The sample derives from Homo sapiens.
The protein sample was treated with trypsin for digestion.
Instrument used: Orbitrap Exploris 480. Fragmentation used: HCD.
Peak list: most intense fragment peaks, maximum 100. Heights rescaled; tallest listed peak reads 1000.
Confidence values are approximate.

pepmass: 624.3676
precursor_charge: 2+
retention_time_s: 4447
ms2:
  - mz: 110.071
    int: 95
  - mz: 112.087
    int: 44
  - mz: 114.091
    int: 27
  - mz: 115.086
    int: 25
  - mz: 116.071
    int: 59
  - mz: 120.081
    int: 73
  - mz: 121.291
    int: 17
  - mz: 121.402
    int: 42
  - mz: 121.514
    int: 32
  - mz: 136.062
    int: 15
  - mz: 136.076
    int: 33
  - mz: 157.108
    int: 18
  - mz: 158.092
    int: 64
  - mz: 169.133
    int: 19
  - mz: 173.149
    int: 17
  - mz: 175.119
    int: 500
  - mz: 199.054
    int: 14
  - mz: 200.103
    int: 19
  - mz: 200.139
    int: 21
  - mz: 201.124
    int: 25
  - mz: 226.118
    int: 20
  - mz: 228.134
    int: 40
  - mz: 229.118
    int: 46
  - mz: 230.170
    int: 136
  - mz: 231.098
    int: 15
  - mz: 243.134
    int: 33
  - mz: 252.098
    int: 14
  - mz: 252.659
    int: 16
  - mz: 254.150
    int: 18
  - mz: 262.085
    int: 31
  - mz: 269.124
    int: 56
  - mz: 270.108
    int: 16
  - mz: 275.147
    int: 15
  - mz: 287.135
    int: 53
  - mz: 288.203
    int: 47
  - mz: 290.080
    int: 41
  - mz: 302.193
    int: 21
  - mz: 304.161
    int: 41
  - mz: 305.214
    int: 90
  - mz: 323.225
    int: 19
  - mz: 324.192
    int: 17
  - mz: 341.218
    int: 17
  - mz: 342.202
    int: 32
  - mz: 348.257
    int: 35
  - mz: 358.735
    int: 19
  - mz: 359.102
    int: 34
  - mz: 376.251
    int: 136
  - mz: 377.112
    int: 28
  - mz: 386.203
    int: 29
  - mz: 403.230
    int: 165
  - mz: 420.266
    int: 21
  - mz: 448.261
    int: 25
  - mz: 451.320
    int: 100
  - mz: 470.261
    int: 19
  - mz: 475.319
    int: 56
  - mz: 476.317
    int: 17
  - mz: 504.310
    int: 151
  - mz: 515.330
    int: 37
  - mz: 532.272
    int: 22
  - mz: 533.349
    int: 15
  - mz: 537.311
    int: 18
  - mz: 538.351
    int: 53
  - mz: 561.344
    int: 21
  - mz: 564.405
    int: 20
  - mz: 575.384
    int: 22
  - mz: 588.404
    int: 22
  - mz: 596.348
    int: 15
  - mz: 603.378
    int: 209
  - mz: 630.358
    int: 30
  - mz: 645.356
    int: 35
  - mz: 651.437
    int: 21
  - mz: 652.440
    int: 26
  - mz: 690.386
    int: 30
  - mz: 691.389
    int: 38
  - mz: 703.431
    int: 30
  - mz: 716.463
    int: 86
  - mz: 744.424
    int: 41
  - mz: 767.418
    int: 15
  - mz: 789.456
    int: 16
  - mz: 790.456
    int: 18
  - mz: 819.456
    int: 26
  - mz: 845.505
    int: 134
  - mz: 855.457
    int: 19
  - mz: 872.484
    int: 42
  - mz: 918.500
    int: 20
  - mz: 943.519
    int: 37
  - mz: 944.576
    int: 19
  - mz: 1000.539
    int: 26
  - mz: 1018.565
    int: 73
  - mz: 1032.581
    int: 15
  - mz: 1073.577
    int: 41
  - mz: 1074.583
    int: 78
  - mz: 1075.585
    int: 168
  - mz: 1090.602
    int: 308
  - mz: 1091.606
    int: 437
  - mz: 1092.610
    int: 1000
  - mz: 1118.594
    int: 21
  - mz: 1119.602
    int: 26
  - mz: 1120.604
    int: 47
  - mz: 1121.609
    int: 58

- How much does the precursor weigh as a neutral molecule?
  1246.721 Da, the result of (m/z minus 1.00728) times 2.

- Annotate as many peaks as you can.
  175.119 = y1 +R | 304.161 = y2 +E | 403.230 = y3 +V | 532.272 = y4 +E | 645.356 = y5 +L | 744.424 = y6 +V | 872.484 = y7 +Q | 376.251 = b1 +(+304.21)-A | 504.310 = b2 +Q | 603.378 = b3 +V | 716.463 = b4 +L | 845.505 = b5 +E | 944.576 = b6 +V | 157.108 = y1-H2O | 158.092 = y1-NH3 | 287.135 = y2-NH3 | 386.203 = y3-NH3 | 855.457 = y7-NH3 | 348.257 = a1 | 476.317 = a2 | 575.384 = a3 | 324.192 = int VLE-H2O | 341.218 = int QVL | 342.202 = int VLE | 470.261 = int QVLE | 112.087 = Imm-R-NH3 | 305.214 = intact tag

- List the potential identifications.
  (+304.21)-AQVLEVER
Estimated confidence: confident, 99%